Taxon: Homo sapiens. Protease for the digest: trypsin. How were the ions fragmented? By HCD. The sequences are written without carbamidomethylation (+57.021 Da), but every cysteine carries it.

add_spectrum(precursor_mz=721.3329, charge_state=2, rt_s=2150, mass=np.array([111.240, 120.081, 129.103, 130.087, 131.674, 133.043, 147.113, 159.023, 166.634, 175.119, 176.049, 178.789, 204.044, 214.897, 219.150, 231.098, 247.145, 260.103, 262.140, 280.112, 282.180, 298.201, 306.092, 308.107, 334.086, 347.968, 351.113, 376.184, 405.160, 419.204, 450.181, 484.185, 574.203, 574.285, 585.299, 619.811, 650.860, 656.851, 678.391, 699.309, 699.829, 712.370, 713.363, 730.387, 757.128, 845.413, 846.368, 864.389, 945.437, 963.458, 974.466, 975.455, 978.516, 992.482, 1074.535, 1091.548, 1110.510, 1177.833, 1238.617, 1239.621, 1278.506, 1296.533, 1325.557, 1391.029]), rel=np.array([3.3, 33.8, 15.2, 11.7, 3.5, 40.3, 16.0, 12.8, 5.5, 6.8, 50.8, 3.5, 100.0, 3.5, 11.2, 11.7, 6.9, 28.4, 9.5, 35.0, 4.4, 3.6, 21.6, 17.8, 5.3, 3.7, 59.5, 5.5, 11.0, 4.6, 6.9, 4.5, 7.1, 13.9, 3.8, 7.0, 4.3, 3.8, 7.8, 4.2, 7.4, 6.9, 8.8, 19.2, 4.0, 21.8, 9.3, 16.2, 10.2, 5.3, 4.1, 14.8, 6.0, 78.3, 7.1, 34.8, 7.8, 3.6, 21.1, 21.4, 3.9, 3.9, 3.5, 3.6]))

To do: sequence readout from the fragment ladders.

Precursor m/z 721.3329, charge 2+, neutral mass 1440.651 Da.

y series, read from the C-terminus, starting from water plus a proton (19.018):
y1 147.113: +128.095 = K
y2 262.140: +115.027 = D
y3 376.184: +114.044 = N
y5 574.285: +198.101 = a gap that may be P + T (this step gives no order)
y6 730.387: +156.102 = R
y7 845.413: +115.026 = D
y8 992.482: +147.069 = F
y9 1091.548: +99.066 = V
y10 1238.617: +147.069 = F
End of the y ladder to MH+: 203.04 = C(+57.02) with the terminal +43.01

The b series is read from the N-terminus and starts from a proton (1.007):
b1 204.044: +203.037 = C(+57.02) with the terminal +43.01
b2 351.113: +147.069 = F
b3 450.181: +99.068 = V

Combined: [+43.0058]-CFVFDR(198.101 Da)NDK. These steps give only the mass of each gap.

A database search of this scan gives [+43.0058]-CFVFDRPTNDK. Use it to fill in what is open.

PT weighs 198.100, for the gap of 198.101.
The whole peptide comes to 1440.646 Da, against 1440.651 measured.

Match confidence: 0.99
Labelled peaks:
  120.081 imm F
  129.103 y1-H2O
  130.087 y1-NH3
  133.043 imm C(cam)
  147.113 y1
  176.049 a1
  204.044 b1
  219.150 internal-FV-CO
  247.145 internal-FV
  262.140 y2
  351.113 b2
  376.184 y3
  419.204 internal-FDR
  450.181 b3
  574.285 y5
  619.811 y10²⁺
  712.370 y6-H2O
  713.363 y6-NH3
  730.387 y6
  845.413 y7
  974.466 y8-H2O
  975.455 y8-NH3
  992.482 y8
  1091.548 y9
  1238.617 y10
  1239.621 y10 iso1